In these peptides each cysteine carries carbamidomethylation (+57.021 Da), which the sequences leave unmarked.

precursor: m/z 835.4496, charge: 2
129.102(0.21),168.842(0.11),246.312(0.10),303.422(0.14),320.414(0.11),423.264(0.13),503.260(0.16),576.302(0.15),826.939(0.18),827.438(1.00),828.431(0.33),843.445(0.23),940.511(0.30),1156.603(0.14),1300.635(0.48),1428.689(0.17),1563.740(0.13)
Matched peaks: 503.260 [y5]; 827.438 [y8 +PLN]; 1156.603 [y11 +TDI]; 1300.635 [y13 +GS]; 1428.689 [y14 +Q]; 843.445 [b8]; 940.511 [b9 +P]; 826.939 [parent-NH3(2+)]
Top candidate: KLQGSTDIPLNAAGER [probable]
Modifications: none
Elemental formula: C70H120N22O25
Calculated monoisotopic mass: 1668.8795 Da
Precursor mass error: +3.1 ppm
Matched intensity: 65%
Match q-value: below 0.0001
Source protein: Phosphatase (BATR1942_02790, A0ABN3Z8K2)
Protein's organism: Bacillus atrophaeus
Neutral mass: 1668.885 Da
Stretches of unproven order: K1-L2, G4-S5, T6-I8, L10-N11, A12-R16

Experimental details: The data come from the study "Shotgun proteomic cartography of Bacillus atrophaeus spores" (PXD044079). The origin of the sample is Bacillus atrophaeus ATCC 9372. The sample: strain: ATCC 9372; material: spores; extract: SDS-PAGE single band, trypsin digest. Proteolytic enzyme: trypsin. What were the spectra measured on? Q Exactive HF.